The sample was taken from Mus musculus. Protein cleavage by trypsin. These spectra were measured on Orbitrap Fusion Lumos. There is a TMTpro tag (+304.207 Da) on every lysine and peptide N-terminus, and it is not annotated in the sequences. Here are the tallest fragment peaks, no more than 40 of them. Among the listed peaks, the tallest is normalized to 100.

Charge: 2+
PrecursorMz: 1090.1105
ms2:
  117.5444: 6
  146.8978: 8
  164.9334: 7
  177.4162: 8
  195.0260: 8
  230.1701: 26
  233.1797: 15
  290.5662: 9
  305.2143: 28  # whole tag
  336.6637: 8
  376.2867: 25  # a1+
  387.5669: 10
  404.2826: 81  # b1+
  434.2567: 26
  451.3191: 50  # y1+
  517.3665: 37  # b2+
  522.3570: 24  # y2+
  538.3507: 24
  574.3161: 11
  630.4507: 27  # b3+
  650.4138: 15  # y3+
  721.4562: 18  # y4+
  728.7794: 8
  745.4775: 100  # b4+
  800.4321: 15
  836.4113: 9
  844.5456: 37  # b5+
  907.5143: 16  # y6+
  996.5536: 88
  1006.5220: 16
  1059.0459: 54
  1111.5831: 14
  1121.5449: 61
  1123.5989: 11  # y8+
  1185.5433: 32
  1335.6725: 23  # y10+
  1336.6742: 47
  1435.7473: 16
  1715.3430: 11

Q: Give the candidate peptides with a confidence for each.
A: VLLDVPDSEGEAQAK, probability 0.99

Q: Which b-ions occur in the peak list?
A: b1, b2, b3, b4 and b5.

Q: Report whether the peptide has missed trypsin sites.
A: Zero missed sites.

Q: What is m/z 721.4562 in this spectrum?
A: The peak at m/z 721.4562 is assigned to y4+, which represents the last 4 residues (AQAK), charge 1+.